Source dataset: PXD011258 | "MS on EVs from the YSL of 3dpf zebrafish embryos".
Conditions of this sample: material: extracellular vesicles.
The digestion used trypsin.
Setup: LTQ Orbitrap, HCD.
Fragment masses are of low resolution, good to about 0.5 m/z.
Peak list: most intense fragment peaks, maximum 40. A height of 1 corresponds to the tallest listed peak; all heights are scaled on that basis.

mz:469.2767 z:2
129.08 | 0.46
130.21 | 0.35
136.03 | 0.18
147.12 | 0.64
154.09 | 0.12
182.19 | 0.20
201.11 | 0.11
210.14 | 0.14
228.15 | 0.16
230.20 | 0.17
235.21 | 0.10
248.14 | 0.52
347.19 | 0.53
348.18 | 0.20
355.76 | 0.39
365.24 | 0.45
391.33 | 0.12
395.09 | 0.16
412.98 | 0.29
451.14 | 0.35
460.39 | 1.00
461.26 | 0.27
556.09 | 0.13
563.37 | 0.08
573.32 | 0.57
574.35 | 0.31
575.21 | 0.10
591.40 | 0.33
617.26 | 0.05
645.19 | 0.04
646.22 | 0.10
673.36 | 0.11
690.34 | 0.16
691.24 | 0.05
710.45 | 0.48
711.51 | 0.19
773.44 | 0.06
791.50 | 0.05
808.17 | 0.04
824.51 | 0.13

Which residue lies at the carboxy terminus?
Lysine, K.

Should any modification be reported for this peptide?
Yes, the peptide bears acetylation on the N-terminus.

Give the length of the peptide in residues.
Number of residues: 8.

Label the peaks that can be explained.
m/z 147.12: y1+
m/z 248.14: y2+
m/z 347.19: y3+
m/z 573.32: y5+
m/z 710.45: y6+
m/z 355.76: y6++
m/z 824.51: y7+
m/z 412.98: y7++
m/z 228.15: b2+
m/z 365.24: b3+
m/z 591.40: b5+
m/z 690.34: b6+
m/z 791.50: b7+
m/z 129.08: y1-H2O+
m/z 230.20: y2-H2O+
m/z 210.14: b2-H2O+
m/z 673.36: b6-NH3+
m/z 773.44: b7-H2O+
m/z 563.37: a5+
m/z 691.24: b6+ isotope
m/z 711.51: y6+ isotope

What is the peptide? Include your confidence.
[Acetyl]-ANHIIVTK, probability 85% or none of these, probability 15%

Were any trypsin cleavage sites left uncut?
None.